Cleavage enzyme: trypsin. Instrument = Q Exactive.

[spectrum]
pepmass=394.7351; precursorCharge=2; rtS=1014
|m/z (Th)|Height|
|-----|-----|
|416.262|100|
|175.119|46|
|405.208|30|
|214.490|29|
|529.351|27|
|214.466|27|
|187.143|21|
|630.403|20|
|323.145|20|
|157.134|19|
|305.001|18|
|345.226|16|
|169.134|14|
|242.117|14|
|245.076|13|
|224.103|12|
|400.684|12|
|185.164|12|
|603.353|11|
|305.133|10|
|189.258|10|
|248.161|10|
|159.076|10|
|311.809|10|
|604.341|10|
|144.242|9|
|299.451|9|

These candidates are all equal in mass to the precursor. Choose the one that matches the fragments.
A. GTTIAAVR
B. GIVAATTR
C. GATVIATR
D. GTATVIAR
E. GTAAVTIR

A, namely GTTIAAVR. Ion types: b and y; matched: 6 for A, 1 for B, 1 for C, 3 for D and 3 for E.

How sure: 99%
Ions assigned:
159.08  b2
175.12  y1
242.12  b3-H2O
345.23  y3
416.26  y4
529.35  y5
630.40  y6